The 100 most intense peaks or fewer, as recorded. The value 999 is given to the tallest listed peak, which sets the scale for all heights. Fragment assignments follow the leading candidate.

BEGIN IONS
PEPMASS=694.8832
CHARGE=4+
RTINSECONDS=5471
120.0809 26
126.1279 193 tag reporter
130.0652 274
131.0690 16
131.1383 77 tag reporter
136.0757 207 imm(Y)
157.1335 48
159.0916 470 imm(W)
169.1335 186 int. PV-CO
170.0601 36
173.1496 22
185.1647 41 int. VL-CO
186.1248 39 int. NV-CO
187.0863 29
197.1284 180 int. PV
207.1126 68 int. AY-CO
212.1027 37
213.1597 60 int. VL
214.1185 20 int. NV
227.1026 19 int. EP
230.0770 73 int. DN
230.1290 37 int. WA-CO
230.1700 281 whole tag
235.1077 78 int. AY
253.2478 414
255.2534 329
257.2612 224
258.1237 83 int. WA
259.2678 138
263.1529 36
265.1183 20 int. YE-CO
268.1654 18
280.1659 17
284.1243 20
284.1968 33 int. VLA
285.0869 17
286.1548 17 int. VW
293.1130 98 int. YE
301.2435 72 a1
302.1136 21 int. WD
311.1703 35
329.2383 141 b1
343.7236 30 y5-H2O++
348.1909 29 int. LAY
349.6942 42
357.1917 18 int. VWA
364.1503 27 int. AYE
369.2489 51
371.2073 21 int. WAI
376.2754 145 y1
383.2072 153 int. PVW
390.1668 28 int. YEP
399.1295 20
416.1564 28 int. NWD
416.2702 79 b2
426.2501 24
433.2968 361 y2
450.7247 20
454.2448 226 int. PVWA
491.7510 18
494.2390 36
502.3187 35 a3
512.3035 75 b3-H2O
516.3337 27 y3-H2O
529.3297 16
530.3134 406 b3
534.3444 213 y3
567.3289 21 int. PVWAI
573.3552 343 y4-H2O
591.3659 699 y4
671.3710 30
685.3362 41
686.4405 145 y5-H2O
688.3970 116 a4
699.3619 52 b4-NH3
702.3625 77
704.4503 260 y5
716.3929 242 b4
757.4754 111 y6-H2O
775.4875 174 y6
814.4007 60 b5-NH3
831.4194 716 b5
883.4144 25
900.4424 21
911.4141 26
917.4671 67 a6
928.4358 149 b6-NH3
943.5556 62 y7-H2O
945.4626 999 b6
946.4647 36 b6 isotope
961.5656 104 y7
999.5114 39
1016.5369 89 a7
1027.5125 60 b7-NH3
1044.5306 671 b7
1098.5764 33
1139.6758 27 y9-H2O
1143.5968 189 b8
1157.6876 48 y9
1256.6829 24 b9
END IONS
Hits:
  [TMT6plex]-VSNWDNVVLAYEPVWAIGTGK[TMT6plex] [0.99]
PTMs: a TMT 6/10/11-plex tag on the N-terminus and a TMT 6/10/11-plex tag on K21 | Calculated monoisotopic mass: 2775.5001 Da | Precursor mass error: +1.3 ppm | Intensity explained: 81% | Cleavages seen: 17 of 20 | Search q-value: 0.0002 | Protein: Triose-phosphate isomerase (KIW84_057850, A0A9D5ANH2) | Taxon: Pisum sativum | Neutral mass: 2775.504 Da

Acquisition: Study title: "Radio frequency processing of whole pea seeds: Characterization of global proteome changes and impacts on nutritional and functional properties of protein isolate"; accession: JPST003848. Sample: Lathyrus oleraceus subsp. oleraceus. The sample: material: seed protein isolate. Enzymatic digestion was performed using trypsin. MS used: Q Exactive.